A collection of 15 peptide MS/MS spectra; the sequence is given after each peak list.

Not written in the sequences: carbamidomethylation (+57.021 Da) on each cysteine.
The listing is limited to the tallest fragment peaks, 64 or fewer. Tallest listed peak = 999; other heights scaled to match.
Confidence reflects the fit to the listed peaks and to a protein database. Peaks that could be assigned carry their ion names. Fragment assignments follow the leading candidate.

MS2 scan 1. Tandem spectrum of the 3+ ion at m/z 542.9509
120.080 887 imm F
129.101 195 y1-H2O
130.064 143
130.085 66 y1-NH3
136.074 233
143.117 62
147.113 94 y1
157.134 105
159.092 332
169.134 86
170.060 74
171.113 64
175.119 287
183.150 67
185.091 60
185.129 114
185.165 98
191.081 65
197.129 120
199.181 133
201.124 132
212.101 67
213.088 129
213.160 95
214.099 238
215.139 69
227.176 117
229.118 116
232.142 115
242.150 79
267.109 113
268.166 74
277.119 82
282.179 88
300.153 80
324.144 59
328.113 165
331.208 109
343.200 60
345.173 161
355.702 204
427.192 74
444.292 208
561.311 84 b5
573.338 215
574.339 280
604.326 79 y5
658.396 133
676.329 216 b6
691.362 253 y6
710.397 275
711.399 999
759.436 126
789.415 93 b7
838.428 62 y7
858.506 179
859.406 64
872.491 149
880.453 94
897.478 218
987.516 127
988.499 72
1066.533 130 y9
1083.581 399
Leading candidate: KGEFVDLFSDLQTK
Chance of being right: 90%
Matched intensity: 21%
Cleavages seen: 6 of 13
From protein: UvrABC system protein A (uvrA4, A0ABY3Z8P0)
Stretches of unproven order: K1-V5, D10-T13

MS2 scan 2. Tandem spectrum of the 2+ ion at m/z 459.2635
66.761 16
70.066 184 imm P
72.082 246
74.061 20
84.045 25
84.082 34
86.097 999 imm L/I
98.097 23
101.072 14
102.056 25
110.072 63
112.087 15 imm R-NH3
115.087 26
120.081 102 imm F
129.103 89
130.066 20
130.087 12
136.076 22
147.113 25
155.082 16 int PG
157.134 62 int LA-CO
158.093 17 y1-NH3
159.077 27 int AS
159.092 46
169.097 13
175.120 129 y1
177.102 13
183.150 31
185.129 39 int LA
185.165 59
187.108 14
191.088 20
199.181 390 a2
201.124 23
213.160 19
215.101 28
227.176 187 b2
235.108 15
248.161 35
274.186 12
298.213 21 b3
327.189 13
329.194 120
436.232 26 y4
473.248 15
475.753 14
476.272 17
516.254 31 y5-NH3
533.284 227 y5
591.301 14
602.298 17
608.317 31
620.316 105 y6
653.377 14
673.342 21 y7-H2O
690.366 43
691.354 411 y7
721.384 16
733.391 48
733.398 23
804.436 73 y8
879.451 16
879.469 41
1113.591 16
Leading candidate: ILASPGFGR
Chance of being right: 99%
Matched intensity: 68%
Cleavages seen: 6 of 8
From protein: Branched-chain-amino-acid aminotransferase (ilvE, A0ABY3YZ66)
Stretches of unproven order: G6-G8

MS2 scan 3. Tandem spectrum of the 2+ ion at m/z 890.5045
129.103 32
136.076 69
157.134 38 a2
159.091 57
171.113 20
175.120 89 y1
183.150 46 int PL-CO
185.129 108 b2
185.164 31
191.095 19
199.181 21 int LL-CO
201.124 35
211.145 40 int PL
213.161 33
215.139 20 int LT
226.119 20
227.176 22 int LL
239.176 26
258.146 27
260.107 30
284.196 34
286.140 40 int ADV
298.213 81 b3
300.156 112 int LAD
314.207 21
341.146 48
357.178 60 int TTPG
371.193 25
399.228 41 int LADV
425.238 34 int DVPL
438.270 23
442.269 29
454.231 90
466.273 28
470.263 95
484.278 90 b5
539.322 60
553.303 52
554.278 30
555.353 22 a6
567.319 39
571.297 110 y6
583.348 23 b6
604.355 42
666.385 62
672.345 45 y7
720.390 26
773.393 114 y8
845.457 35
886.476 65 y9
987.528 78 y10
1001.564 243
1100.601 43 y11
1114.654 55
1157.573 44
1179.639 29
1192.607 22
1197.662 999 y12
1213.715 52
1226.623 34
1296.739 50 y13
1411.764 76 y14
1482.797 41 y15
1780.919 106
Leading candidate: ALLADVPLTLTTPGGGQR
Chance of being right: 99%
Matched intensity: 59%
Cleavages seen: 12 of 17
From protein: Metal-dependent hydrolase (SRIMR7_39160, A0ABY3ZEI9)
Stretches of unproven order: A1-L2, P13-Q17

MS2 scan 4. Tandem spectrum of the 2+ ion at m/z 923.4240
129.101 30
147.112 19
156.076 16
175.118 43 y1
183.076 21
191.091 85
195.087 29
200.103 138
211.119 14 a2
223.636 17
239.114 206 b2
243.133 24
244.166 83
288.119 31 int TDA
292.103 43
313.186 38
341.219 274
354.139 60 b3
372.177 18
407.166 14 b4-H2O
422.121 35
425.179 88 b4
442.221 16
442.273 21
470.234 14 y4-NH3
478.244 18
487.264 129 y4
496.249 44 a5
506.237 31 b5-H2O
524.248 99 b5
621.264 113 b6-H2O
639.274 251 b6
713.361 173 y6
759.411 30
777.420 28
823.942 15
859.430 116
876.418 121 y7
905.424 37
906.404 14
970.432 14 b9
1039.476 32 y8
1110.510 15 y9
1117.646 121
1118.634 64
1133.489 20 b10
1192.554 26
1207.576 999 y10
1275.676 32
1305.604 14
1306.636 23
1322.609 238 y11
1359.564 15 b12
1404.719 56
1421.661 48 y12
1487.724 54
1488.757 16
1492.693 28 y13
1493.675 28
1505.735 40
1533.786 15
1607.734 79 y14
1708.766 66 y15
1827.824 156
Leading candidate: HTDAVDPAYYPEPQSR
Chance of being right: 99%
Matched intensity: 62%
Cleavages seen: 12 of 15
From protein: Prolyl oligopeptidase family protein (SRIMR7_07140, A0ABY3YV50)
Stretches of unproven order: P11-E12, P13-S15

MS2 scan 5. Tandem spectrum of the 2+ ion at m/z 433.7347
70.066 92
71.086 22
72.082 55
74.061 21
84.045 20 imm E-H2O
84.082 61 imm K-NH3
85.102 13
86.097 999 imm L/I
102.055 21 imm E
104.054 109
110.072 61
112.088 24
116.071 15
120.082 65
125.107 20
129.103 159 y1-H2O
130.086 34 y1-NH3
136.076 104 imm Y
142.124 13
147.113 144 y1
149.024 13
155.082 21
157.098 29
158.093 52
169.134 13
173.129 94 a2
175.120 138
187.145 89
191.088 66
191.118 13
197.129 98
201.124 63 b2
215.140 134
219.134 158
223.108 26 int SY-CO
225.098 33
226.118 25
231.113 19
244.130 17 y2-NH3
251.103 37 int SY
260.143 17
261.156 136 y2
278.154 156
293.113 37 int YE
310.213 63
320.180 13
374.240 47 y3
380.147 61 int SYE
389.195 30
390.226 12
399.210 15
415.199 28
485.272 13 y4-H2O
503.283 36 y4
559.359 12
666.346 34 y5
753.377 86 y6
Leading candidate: LSYEINK
Chance of being right: 99%
Matched intensity: 56%
Cleavages seen: 6 of 6
From protein: Small ribosomal subunit protein bS6 (rpsF, A0ABY3Z2J7)
Stretches of unproven order: none

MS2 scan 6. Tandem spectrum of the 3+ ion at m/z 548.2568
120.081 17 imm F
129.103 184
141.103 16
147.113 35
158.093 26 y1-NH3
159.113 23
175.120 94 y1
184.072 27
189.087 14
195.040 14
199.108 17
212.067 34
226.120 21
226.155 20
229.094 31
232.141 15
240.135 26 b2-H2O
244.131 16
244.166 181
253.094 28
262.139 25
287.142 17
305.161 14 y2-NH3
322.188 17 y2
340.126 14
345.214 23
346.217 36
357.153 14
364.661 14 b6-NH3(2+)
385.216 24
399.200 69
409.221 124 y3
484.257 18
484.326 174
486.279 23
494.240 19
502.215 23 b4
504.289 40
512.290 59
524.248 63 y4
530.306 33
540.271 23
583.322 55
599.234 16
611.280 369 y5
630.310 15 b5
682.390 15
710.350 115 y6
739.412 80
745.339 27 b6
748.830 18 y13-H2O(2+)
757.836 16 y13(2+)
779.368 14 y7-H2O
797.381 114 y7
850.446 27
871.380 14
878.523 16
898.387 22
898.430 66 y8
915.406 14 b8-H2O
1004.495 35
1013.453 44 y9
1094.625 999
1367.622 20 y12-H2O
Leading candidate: KEEDKDTSVSDSFR
Chance of being right: 99%
Matched intensity: 33%
Cleavages seen: 11 of 13
From protein: Peptidase M48 domain-containing protein (SRIMR7_27210, A0ABY3Z8P2)
Stretches of unproven order: E2-D4

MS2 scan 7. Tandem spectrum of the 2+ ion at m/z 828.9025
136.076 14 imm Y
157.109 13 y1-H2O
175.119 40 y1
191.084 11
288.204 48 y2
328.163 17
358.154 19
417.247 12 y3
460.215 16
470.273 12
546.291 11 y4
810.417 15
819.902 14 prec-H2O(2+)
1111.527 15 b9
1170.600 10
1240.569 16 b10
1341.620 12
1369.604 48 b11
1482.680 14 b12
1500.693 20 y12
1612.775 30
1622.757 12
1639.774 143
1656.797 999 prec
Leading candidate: RQQTFGYTEEELR
Chance of being right: 90%
Matched intensity: 81%
Cleavages seen: 5 of 12
From protein: Glutamate synthase (NADPH) large chain (gltB1, A0ABY3ZAX9)
Stretches of unproven order: Q2-E9

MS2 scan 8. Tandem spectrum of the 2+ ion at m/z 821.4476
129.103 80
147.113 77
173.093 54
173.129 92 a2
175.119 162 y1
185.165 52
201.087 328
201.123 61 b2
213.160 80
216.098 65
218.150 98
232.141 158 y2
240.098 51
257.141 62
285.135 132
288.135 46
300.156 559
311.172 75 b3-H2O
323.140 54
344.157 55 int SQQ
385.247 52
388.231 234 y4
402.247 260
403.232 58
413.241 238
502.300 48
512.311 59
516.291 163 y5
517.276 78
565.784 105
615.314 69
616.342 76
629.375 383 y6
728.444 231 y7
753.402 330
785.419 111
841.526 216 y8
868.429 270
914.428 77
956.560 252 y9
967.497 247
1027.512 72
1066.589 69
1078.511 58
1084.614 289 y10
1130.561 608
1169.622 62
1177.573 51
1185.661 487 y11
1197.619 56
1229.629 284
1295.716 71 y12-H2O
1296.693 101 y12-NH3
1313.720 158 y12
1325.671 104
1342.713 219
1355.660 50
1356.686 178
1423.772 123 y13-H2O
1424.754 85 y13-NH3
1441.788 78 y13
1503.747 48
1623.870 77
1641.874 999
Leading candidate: LSQQTQDLVLQGVGR
Chance of being right: 99%
Matched intensity: 34%
Cleavages seen: 12 of 14
From protein: Heparin-binding hemagglutinin (SRIMR7_16765, A0ABY3Z1H7)
Stretches of unproven order: L1-S2, G12-V13

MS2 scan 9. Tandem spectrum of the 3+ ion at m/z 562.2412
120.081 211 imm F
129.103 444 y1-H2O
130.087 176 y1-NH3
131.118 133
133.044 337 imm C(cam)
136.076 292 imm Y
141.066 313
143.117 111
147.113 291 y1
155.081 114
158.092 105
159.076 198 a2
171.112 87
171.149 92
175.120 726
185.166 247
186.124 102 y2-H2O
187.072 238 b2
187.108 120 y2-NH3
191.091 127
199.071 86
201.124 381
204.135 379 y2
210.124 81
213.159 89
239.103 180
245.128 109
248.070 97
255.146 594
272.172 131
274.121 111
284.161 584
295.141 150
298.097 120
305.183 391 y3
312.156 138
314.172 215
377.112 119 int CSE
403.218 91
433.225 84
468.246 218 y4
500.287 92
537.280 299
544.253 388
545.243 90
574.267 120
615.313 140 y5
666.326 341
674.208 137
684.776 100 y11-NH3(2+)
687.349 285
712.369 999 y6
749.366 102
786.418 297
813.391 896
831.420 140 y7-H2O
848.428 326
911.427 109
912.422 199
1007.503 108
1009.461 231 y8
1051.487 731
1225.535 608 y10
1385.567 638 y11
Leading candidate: ADICSECHPFYTGK
Chance of being right: 99%
Matched intensity: 39%
Cleavages seen: 10 of 13
From protein: Large ribosomal subunit protein bL31 (rpmE1, A0ABY3Z3E3)
Stretches of unproven order: A1-D2, S5-E6, C7-H8

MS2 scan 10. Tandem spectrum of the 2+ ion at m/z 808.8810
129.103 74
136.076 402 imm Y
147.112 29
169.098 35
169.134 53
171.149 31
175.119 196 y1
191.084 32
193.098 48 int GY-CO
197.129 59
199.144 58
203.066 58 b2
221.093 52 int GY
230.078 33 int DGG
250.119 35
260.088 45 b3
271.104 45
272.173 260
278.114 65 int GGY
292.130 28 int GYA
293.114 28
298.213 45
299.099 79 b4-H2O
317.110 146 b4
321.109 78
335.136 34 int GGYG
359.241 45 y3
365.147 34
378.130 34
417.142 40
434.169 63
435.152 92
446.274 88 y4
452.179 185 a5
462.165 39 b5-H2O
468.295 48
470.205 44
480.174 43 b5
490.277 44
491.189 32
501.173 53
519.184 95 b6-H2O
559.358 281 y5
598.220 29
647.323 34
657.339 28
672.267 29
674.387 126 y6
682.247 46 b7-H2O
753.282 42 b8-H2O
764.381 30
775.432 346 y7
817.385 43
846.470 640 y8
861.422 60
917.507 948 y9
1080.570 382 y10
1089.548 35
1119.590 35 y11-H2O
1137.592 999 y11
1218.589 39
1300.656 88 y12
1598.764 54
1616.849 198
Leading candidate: SDGGYGYAATDLSAIR
Chance of being right: 99%
Matched intensity: 74%
Cleavages seen: 13 of 15
From protein: Arginine--tRNA ligase (argS3, A0ABY3Z4H3)
Stretches of unproven order: S1-D2, A14-I15

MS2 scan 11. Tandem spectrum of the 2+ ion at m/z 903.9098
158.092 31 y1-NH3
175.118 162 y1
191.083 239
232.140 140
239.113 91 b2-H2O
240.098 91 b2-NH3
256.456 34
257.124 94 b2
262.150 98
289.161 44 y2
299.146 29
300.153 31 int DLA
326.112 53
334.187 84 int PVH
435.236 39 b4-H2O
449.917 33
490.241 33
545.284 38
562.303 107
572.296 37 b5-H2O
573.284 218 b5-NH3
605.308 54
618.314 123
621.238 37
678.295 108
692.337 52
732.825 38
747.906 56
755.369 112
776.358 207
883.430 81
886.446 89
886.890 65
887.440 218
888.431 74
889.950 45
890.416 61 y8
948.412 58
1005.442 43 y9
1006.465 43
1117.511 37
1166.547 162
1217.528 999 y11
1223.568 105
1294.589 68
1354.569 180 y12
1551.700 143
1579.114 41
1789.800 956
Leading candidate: QQPVHPDDLAACGENR
Chance of being right: 90%
Matched intensity: 37%
Cleavages seen: 7 of 15
From protein: Uncharacterized protein (SRIMR7_21585, A0ABY3Z4Q3)
Stretches of unproven order: P3-V4, P6-D7, L9-E14

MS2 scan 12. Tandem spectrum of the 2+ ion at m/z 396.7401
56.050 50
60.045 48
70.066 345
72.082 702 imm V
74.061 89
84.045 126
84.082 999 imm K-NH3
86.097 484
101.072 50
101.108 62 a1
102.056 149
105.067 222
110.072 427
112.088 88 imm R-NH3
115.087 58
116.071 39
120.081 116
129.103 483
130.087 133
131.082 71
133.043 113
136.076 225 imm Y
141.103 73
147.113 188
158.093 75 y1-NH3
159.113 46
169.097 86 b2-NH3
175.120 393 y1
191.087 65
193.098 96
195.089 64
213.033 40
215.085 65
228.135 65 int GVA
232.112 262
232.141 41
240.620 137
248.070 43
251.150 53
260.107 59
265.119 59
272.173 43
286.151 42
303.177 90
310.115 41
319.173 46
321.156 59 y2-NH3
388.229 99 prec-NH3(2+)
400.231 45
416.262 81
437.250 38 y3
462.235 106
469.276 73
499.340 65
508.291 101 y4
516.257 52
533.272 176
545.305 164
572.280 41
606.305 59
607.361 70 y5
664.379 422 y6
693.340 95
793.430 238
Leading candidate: KGVAVYR
Chance of being right: 99%
Matched intensity: 38%
Cleavages seen: 5 of 6
From protein: CobQ/CobB/MinD/ParA nucleotide binding domain protein (SRIMR7_17750, A0ABY3Z2C6)
Stretches of unproven order: V5-Y6

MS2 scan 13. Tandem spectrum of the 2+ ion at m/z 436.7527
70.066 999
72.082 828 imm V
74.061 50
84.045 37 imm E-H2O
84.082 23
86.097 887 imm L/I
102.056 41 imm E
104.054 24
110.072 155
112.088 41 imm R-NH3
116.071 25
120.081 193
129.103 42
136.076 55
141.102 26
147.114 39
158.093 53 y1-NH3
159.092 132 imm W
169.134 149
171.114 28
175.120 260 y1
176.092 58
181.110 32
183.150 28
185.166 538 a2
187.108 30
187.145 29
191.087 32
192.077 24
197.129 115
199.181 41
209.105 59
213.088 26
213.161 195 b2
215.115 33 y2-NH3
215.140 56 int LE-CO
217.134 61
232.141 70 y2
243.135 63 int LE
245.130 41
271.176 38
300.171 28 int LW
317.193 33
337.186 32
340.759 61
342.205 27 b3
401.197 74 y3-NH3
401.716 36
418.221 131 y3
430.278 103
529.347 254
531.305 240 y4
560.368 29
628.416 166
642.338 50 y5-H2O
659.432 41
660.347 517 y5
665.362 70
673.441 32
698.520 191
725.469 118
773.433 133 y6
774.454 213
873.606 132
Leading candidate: VLELWGR
Chance of being right: 99%
Matched intensity: 53%
Cleavages seen: 6 of 6
From protein: Pup--protein ligase (pafA, A0ABY3Z9S6)
Stretches of unproven order: none

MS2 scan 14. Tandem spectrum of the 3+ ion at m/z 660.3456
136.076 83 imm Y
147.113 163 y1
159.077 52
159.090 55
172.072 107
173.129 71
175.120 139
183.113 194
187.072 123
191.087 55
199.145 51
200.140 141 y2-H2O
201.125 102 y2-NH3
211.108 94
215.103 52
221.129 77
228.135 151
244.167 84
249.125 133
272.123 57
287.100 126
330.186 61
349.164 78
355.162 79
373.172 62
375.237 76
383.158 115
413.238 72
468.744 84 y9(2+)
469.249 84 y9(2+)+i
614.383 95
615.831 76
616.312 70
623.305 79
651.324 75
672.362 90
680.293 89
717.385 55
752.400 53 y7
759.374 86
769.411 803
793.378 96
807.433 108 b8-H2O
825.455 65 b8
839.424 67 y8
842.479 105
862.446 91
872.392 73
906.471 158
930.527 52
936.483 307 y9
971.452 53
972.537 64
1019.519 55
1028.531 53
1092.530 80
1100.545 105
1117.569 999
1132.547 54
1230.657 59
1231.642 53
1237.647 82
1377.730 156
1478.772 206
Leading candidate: KNPGLVDTFAPSANVSYAK
Chance of being right: 90%
Matched intensity: 17%
Cleavages seen: 5 of 18
From protein: Glycine betaine transport system permease protein OpuAB (opuAB2, A0ABY3Z9T1)
Stretches of unproven order: K1-T8, F9-A10, A13-A18

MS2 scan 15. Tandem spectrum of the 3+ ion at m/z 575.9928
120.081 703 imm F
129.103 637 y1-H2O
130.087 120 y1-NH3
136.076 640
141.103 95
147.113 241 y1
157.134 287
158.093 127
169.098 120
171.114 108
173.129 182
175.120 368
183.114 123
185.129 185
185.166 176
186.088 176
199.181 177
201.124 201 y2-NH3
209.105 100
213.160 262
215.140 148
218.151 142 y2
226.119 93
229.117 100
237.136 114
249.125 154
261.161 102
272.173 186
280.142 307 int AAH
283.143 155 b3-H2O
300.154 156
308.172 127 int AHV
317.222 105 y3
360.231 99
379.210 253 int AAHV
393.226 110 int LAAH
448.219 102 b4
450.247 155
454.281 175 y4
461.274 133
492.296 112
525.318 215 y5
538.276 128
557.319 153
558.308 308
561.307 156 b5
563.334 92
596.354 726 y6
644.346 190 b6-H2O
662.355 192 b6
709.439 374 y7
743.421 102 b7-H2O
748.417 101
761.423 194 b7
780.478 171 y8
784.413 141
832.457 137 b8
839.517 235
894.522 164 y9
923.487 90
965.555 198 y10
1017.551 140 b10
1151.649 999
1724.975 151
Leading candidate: GDKFLTVANALAAHVAK
Chance of being right: 99%
Matched intensity: 47%
Cleavages seen: 13 of 16
From protein: Elongation factor Ts (tsf, A0ABY3YYW5)
Stretches of unproven order: G1-F4

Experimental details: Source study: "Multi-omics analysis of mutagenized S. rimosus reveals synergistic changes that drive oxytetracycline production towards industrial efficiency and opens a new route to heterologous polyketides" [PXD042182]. Sample: Streptomyces rimosus subsp. rimosus. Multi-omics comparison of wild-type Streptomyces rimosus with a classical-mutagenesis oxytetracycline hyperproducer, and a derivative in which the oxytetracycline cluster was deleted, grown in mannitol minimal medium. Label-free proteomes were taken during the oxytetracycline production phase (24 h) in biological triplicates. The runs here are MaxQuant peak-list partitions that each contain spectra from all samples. Proteins were cut into peptides with trypsin. Data were collected on Q Exactive HF. Peaks come from MaxQuant's processed lists, in which most multiply charged fragments are given as 1+.